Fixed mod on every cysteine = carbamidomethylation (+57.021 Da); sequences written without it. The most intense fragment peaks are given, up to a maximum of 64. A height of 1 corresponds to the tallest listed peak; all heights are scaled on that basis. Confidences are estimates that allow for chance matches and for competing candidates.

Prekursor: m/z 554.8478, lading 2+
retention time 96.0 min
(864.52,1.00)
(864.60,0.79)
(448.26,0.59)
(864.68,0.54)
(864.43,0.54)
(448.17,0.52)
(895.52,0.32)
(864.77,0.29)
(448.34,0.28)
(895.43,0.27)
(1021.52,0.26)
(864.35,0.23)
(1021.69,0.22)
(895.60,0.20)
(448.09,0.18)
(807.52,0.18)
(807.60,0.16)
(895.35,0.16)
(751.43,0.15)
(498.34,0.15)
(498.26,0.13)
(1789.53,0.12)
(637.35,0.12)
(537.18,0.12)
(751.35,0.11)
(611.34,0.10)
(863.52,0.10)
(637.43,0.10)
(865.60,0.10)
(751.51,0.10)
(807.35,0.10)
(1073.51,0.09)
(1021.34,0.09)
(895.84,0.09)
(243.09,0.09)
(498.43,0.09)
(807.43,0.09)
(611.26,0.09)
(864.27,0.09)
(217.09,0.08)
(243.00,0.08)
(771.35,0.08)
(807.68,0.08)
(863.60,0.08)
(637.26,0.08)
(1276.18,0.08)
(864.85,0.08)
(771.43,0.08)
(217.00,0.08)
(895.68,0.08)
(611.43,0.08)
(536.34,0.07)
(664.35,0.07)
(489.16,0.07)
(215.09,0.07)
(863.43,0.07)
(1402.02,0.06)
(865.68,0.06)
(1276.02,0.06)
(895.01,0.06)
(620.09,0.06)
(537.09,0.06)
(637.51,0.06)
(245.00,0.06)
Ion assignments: y4 (498.43), y7 (807.52), y8 (864.52), b2 (245.00), a2 (217.09), b6 or y5 (611.26)
What it could be:
#1 PFGPVLPIIR (0.65)

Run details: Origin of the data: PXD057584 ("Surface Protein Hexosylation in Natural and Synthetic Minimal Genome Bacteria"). Species listed for the study: Mycoplasmoides genitalium G37 and Mycoplasma mycoides subsp. capri str. GM12. Stationary-phase cells grown in SP4 with maltose, PBS-washed, osmotically lysed, membranes pelleted at 36,000 x g; Rapigest, reduction/alkylation, trypsin/Lys-C digest, C18 cleanup; nanoLC C18 on Orbitrap Velos Pro, top-18 CID DDA. The protease here was trypsin. The instrument was LTQ Orbitrap Velos Pro. Expect fragment mass errors of up to 0.5 m/z.